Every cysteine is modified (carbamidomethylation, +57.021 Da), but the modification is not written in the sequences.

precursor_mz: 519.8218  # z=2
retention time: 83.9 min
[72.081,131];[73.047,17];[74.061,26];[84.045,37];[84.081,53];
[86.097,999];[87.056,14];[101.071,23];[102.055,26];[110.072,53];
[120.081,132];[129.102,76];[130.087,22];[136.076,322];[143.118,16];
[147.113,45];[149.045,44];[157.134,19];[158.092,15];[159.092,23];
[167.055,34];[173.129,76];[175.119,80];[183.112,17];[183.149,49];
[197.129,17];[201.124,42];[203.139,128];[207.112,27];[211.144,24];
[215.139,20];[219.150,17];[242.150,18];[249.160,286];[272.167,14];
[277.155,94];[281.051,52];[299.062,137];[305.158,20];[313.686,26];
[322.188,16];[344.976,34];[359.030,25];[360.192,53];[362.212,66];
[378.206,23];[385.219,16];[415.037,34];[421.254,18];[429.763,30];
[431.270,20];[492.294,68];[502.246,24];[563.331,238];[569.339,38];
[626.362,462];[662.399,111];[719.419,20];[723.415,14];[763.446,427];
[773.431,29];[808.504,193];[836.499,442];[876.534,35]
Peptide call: RLDLAGPLLA [high]
Molecular formula: C47H83N13O13 | Precursor error: +5.5 ppm | Matched intensity: 42% | Bonds covered: 5 of 9 | Taxon: Homo sapiens
Annotation:
[72.081,131] "n/a";[73.047,17] "n/a";[74.061,26] "n/a";[84.045,37] "n/a";[84.081,53] "n/a";
[86.097,999] "immonium L/I";[87.056,14] "n/a";[101.071,23] "n/a";[102.055,26] "n/a";[110.072,53] "n/a";
[120.081,132] "n/a";[129.102,76] "n/a";[130.087,22] "n/a";[136.076,322] "n/a";[143.118,16] "n/a";
[147.113,45] "n/a";[149.045,44] "n/a";[157.134,19] "n/a";[158.092,15] "n/a";[159.092,23] "n/a";
[167.055,34] "n/a";[173.129,76] "n/a";[175.119,80] "n/a";[183.112,17] "n/a";[183.149,49] "n/a";
[197.129,17] "n/a";[201.124,42] "n/a";[203.139,128] "y2";[207.112,27] "n/a";[211.144,24] "n/a";
[215.139,20] "n/a";[219.150,17] "n/a";[242.150,18] "LAG internal";[249.160,286] "n/a";[272.167,14] "n/a";
[277.155,94] "n/a";[281.051,52] "n/a";[299.062,137] "n/a";[305.158,20] "n/a";[313.686,26] "b6++";
[322.188,16] "n/a";[344.976,34] "n/a";[359.030,25] "n/a";[360.192,53] "n/a";[362.212,66] "b7++";
[378.206,23] "n/a";[385.219,16] "b3";[415.037,34] "n/a";[421.254,18] "n/a";[429.763,30] "n/a";
[431.270,20] "n/a";[492.294,68] "n/a";[502.246,24] "n/a";[563.331,238] "n/a";[569.339,38] "b5";
[626.362,462] "b6";[662.399,111] "n/a";[719.419,20] "n/a";[723.415,14] "b7";[763.446,427] "n/a";
[773.431,29] "n/a";[808.504,193] "a8";[836.499,442] "b8";[876.534,35] "n/a"

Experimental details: This one is from Homo sapiens. Recorded for this sample: material: cells; extract: anti-Flag immunoprecipitation. The peptides result from digestion with trypsin. The instrument in this experiment was Q Exactive HF; ions were fragmented by HCD.